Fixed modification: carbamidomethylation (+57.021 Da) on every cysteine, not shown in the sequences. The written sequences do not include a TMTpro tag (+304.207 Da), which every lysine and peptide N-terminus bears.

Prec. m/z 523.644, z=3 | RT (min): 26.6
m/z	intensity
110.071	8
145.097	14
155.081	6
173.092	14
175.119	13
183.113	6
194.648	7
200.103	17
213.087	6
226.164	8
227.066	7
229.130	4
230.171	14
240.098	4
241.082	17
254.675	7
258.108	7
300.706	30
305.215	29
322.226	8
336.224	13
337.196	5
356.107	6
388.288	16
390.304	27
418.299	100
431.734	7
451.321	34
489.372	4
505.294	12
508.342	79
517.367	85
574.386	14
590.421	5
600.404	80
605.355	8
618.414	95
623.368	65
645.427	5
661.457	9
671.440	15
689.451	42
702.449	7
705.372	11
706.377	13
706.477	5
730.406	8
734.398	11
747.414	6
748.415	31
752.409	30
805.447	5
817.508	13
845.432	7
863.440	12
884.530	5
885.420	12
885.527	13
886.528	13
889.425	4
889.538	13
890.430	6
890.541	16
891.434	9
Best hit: IVTAQEN[Deamidated]GK [almost certain, 99%]
Molecular formula: C56[13C]14H119N13[15N]4O22; Calculated mass: 1567.9067 Da; Explained intensity: 69%; Backbone bonds with an ion: 8 of 8; Protein's organism: Homo sapiens; Observed mass: 1567.910 Da
Assignments:
ion	m/z
int. TA-CO	145.097
int. TA-H2O	155.081
int. TA	173.092
int. AQ	200.103
y1^2	226.164
int. QE-H2O	240.098
y2^2	254.675
int. QE	258.108
intact tag	305.215
a1	390.304
b1	418.299
y5-H2O^2	431.734
y1	451.321
a2	489.372
y2	508.342
b2	517.367
a3	590.421
b3-H2O	600.404
y3-H2O	605.355
b3	618.414
y3	623.368
a4	661.457
b4-H2O	671.440
b4	689.451
y4-H2O	734.398
y4	752.409
b5	817.508
y5-NH3	863.440

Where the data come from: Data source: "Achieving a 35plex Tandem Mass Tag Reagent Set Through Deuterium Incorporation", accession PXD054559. Sample from Homo sapiens. The sample: material: cells. The peptides come from proteins digested with trypsin. Dissociation method: HCD.